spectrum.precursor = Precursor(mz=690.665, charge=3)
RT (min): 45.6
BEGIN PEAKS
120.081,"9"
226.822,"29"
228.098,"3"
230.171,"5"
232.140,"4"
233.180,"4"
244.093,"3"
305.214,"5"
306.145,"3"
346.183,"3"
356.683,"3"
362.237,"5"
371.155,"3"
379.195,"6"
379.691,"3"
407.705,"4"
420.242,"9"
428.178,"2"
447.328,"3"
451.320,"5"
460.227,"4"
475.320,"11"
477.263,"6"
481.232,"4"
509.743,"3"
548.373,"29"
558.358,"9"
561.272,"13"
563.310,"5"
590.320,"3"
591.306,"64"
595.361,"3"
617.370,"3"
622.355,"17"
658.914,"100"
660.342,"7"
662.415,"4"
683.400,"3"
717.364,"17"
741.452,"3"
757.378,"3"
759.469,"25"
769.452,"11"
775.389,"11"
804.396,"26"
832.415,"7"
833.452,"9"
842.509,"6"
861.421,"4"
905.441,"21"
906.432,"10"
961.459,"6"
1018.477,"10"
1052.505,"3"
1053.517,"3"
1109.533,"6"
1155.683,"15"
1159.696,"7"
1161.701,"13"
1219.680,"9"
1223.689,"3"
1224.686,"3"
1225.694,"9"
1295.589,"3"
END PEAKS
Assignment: (tmtpro)-N(deam)GNPSGEGFTSGVTNNGR (firm, 99%)
Modifications: a TMTpro tag on the N-terminus and deamidation on N1
Chemical formula: C78[13C]7H133N25[15N]2O33
Theoretical neutral mass: 2068.9735 Da
Explained intensity: 40%
Measured neutral mass: 2068.973 Da
Peaks accounted for: 232.140: y2 | 346.183: y3 | 460.227: y4 | 561.272: y5 | 660.342: y6 | 717.364: y7 | 804.396: y8 | 905.441: y9 | 1052.505: y10 | 1109.533: y11 | 1295.589: y13 | 420.242: b1 | 477.263: b2 | 591.306: b3 | 775.389: b5 | 832.415: b6 | 961.459: b7 | 1018.477: b8 | 757.378: b5-H2O | 563.310: a3 | 244.093: internal GEG | 306.145: internal GFT | 371.155: internal PSGE | 428.178: internal PSGEG | 120.081: imm F | 305.214: cleaved tag | 1053.517: y10 isotope

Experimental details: The proteins were cleaved with trypsin. Data were collected on Orbitrap Fusion Lumos.